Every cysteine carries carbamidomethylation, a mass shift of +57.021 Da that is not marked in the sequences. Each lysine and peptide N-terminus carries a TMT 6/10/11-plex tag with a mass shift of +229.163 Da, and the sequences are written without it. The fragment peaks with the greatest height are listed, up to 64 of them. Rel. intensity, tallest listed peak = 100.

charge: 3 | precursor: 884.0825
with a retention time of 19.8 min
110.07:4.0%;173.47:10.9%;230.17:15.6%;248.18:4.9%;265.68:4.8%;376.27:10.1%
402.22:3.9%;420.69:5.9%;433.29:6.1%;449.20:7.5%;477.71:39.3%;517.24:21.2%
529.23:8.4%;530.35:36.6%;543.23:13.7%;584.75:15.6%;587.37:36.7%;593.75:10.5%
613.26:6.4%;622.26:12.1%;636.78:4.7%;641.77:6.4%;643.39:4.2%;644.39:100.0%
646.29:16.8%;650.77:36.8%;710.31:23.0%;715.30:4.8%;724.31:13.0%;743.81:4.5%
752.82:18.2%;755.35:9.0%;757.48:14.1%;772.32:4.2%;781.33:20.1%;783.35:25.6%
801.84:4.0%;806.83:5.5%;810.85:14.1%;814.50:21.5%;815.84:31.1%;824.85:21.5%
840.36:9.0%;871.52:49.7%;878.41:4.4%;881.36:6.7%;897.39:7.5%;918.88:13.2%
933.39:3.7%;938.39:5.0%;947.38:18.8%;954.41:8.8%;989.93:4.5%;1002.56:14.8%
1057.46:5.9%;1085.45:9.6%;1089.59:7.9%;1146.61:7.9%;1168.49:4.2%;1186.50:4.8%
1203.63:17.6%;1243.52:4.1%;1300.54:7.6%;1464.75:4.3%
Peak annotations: 644.39 is y5+ | 871.52 is y8+ | 477.71 is b8++ | 650.77 is b12++ | 587.37 is y4+ | 530.35 is y3+ | 815.84 is b16-H2O++ | 783.35 is b5+ | 814.50 is y7+ | 824.85 is b16++ | 517.24 is b3+ | 781.33 is b15++ | 947.38 is b19++ | 752.82 is b14++ | 1203.63 is y12+ | 646.29 is b4+ | 230.17 is whole tag | 584.75 is b10-H2O++ | 1002.56 is y9+ | 757.48 is y6+ | 543.23 is b9++ | 918.88 is b18++ | 724.31 is b13++ | 622.26 is b11++ | 593.75 is b10++ | 376.27 is y1+ | 1085.45 is b9+ | 755.35 is a5+ | 840.36 is b6+ | 954.41 is b8+ | 1089.59 is y10+ | 1146.61 is y11+ | 1300.54 is b12+ | 449.20 is b7++ | 897.39 is b7+ | 881.36 is b17-H2O++ | 613.26 is b11-H2O++ | 641.77 is b12-H2O++ | 433.29 is y2+ | 1057.46 is a9+ | 420.69 is b6++ | 938.39 is b19-H2O++ | 715.30 is b13-H2O++ | 1186.50 is b10+ | 265.68 is y3++ | 743.81 is b14-H2O++ | 878.41 is precursor-NH3+++ | 1464.75 is y15+ | 772.32 is b15-H2O++ | 1168.49 is b10-H2O+ | 1243.52 is b11+ | 110.07 is H immonium | 402.22 is b2+
Peptide: GDDEHGGGMTGGFGGSMGGIGGPGK (confident, 99%)
Modifications: only the fixed ones | Chemical formula: C104[13C]8H174N30[15N]2O38S2 | Error: -2.3 ppm | Bonds covered: 23 of 24 | Taxon: Chaetomium thermophilum | Order not fixed by the main ion series: G1-D2

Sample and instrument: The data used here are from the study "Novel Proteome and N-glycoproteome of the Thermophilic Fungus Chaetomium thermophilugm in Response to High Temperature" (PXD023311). Sampled organism(s): Thermochaetoides thermophila. The sample: strain: CGMCC 3.17990; material: mycelium; medium: CCM medium; time: 3 days growth; temperature: 30, 50 and 55 °C mixed in one TMT set; fraction: 13. Digestion was done with trypsin. Measured on Q Exactive Plus (HCD).